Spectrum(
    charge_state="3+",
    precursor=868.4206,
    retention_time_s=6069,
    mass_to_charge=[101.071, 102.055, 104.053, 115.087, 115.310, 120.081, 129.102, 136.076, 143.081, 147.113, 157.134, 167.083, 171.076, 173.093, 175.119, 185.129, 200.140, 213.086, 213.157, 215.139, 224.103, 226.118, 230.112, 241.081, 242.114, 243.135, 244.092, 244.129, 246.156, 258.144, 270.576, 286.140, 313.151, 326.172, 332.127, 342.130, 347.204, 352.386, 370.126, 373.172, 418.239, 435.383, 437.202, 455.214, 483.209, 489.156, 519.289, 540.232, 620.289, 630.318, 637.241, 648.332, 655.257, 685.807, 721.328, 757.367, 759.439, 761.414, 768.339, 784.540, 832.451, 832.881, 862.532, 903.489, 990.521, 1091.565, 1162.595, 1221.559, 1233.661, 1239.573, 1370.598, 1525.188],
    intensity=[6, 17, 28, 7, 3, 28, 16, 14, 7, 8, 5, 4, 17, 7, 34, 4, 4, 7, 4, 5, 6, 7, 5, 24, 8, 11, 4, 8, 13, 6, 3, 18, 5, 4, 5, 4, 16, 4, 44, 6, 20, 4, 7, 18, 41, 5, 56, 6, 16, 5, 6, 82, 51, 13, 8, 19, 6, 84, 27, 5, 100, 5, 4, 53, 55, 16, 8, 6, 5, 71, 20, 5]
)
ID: [Gln->pyro-Glu]-QEELGDLVDKEMAATSAAIETATAR
Assignment confidence: 0.99
Modified residues: cyclisation to pyroglutamate on the N-terminus
Explained intensity: 84%
Measured neutral mass: 2602.240 Da
Explained peaks: imm. Q = 101.071, imm. E = 102.055, imm. M = 104.053, internal AA-CO = 115.087, internal AA = 143.081, internal AI-CO = 157.134, internal AT = 173.093, y1 = 175.119, internal AI = 185.129, a2 = 213.086, internal EL-CO = 215.139, internal SAA = 230.112, b2 = 241.081, internal EL = 243.135, internal DK = 244.129, y2 = 246.156, internal KE = 258.144, internal LGD = 286.140, internal EMA = 332.127, a3 = 342.130, y3 = 347.204, b3 = 370.126, internal DKE = 373.172, y4 = 418.239, a4 = 455.214, b4 = 483.209, y5 = 519.289, b5 = 540.232, b11++ = 620.289, y6-H2O = 630.318, b6-H2O = 637.241, y6 = 648.332, b6 = 655.257, b12++ = 685.807, b13++ = 721.328, y7 = 761.414, b7 = 768.339, y8 = 832.451, y9 = 903.489, y10 = 990.521, y11 = 1091.565, y12 = 1162.595, b11-H2O = 1221.559, b11 = 1239.573, b12 = 1370.598

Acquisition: The origin of the sample is Homo sapiens. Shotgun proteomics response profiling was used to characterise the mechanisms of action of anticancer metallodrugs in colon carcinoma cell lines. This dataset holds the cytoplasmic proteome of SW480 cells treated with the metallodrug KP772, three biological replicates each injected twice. Recorded for this sample: strain: SW480; material: cells; extract: cytoplasmic fraction; treatment: KP772; method: shotgun LC-MS/MS, Q Exactive. The enzyme used for digestion was trypsin. The fragmentation method was HCD.